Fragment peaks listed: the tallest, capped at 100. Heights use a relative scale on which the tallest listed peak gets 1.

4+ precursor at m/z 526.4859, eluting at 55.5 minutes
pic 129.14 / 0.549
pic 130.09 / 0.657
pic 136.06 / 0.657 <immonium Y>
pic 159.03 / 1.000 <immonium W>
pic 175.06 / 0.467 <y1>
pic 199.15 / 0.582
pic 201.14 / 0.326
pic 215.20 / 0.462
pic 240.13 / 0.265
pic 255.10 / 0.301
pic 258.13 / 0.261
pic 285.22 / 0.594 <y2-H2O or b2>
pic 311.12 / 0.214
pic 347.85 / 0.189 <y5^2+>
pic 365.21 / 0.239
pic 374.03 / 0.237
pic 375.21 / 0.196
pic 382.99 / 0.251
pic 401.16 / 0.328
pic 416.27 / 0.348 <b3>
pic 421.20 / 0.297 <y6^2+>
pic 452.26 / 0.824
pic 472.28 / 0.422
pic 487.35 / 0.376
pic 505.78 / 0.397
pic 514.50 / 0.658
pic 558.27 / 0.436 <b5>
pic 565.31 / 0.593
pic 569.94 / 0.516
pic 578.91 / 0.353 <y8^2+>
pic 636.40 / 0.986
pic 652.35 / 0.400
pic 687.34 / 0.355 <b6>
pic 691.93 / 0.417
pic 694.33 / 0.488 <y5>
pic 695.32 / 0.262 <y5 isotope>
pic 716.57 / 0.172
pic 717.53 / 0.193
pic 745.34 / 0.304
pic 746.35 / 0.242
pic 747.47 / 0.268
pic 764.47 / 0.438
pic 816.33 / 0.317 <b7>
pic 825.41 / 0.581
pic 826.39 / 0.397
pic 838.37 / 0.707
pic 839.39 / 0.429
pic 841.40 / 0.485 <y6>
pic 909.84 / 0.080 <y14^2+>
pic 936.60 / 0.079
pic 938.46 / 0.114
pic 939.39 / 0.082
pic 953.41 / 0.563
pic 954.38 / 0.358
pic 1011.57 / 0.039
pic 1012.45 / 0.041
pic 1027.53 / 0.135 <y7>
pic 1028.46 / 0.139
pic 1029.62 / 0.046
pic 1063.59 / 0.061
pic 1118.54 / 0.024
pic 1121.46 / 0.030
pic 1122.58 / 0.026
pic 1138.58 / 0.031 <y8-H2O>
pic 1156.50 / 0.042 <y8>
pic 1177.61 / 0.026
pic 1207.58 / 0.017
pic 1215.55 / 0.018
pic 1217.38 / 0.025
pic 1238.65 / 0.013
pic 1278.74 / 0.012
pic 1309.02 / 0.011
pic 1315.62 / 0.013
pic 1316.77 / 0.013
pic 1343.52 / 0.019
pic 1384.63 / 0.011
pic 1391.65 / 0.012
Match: FHMAAEEMEWFNNYKR - 99%
Modified residues: none | Formula: C95H131N25O26S2 | Theoretical neutral mass: 2101.9139 Da | Backbone bonds with an ion: 10 of 15 | Protein's organism: Homo sapiens | Observed mass: 2101.914 Da | Residues the ladder does not order: F1-H2, N12-K15

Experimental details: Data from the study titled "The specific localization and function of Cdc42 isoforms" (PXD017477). Organism: Homo sapiens. Sample details: strain: HEK; material: cell lysate; extract: GFP-Trap immunoprecipitation, on-bead trypsin/LysC digest; time: 2 days after transfection. For digestion, trypsin was used. Mass spectrometer Orbitrap Fusion, fragmentation HCD. Low-resolution MS/MS; allow 0.5 m/z on fragment masses.